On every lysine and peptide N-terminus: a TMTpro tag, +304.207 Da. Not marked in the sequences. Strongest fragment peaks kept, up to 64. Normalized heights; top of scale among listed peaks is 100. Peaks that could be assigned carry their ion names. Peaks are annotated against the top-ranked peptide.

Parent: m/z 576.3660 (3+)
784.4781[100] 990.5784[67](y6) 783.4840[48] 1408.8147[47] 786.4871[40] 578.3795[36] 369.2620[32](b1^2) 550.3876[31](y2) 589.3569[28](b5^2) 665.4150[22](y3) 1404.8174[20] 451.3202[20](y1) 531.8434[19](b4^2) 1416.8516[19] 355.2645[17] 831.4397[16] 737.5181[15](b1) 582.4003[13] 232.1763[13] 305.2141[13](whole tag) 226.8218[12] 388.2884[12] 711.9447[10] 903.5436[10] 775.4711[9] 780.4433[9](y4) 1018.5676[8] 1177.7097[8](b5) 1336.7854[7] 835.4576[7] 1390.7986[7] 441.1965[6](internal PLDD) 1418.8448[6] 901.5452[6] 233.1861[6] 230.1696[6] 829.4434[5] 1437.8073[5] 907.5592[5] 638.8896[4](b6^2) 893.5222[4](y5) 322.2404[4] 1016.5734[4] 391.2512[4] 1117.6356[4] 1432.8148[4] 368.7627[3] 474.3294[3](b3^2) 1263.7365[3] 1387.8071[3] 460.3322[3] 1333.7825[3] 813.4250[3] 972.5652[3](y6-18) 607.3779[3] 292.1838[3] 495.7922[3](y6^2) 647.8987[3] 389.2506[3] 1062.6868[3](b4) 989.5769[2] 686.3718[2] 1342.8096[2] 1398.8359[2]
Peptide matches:
  KPLDDVK - 0.99
Modifications: only the fixed ones
Calculated monoisotopic mass: 1726.0811 Da
Bond coverage: 6 of 6
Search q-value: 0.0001
Precursor neutral mass: 1726.076 Da
Stretches of unproven order: none

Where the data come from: Proteins were cut into peptides with trypsin. Analysis was carried out on Orbitrap Fusion Lumos.